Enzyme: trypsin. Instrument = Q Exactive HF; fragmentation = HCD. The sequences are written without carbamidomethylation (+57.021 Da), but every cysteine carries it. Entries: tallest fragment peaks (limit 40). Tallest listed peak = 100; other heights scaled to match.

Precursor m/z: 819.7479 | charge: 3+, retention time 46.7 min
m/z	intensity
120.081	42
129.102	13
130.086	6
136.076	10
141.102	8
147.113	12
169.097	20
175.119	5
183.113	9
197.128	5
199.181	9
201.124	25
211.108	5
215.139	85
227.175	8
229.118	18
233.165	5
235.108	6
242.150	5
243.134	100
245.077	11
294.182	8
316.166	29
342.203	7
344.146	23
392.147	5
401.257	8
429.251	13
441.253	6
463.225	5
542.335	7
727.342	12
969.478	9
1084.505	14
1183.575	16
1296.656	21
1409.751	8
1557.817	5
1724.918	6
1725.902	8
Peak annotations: F immonium = 120.081, y(1)-H2O = 129.102, y(1)-NH3 = 130.086, internal-PA-CO = 141.102, y(1) = 147.113, internal-PA = 169.097, internal-IL-CO = 199.181, internal-EV-CO = 201.124, internal-EV-H2O = 211.108, a(2) = 215.139, internal-IL = 227.175, internal-EV = 229.118, b(2) = 243.134, internal-ED = 245.077, y(2) = 294.182, internal-FPA = 316.166, b(3) = 342.203, internal-VED = 344.146, internal-EDF = 392.147, internal-PAFI = 429.251, y(3) = 441.253, internal-PAFIL = 542.335, y(6) = 727.342, y(8) = 969.478, y(9) = 1084.505, y(10) = 1183.575, y(11) = 1296.656, y(12) = 1409.751, y(15) = 1724.918
Candidates, best first:
#1 IEVEDFPAFILVDNKGNDFFK: almost certain, 99%
Mods: none
Chemical formula: C116H169N25O34
Calculated mass: 2456.2264 Da
Cleavages seen: 12 of 20
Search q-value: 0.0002
Observed mass: 2456.222 Da
Stretches of unproven order: I1-E2, E4-F6, P7-F9, N14-K15, G16-D18